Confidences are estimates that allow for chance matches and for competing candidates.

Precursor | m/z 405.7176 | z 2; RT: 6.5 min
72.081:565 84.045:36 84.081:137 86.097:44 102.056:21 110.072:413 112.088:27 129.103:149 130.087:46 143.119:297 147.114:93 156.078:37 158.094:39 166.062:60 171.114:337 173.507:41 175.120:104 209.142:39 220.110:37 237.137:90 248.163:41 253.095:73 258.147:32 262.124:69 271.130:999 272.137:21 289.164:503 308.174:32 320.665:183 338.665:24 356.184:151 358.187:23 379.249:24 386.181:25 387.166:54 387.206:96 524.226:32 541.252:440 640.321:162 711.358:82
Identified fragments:
immonium V: 72.08
immonium H: 110.07
immonium R-NH3: 112.09
a2: 143.12
y1-NH3: 158.09
b2: 171.11
y1: 175.12
internal VH-CO: 209.14
internal VH: 237.14
internal HN(+0.98): 253.10
y5++: 271.13
y3-NH3: 272.14
y3: 289.16
internal AVH: 308.17
y6++: 320.67
y7++: 356.18
y4-H2O: 386.18
y4-NH3: 387.17
y5-NH3: 524.23
y5: 541.25
y6: 640.32
y7: 711.36
Ranking:
1. VAVHN(+0.98)GGR (confidence 99%)
Chemical formula: C33H55N13O11; Precursor mass error: +7.7 ppm; Bonds covered: 5 of 7; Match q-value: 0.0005; Protein: Large ribosomal subunit protein uL6A (RPL9A, P05738); Position in protein: 55-62; Organism: Saccharomyces cerevisiae; Precursor neutral mass: 809.421 Da; Stretches of unproven order: H4-N5

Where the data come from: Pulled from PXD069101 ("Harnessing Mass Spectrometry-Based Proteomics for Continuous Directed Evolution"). Sample origin: Saccharomyces cerevisiae. Experimental condition: method: nano C18 LC, Orbitrap Fusion DDA, label-free. The sample was digested using trypsin. Fragment ions were generated by HCD.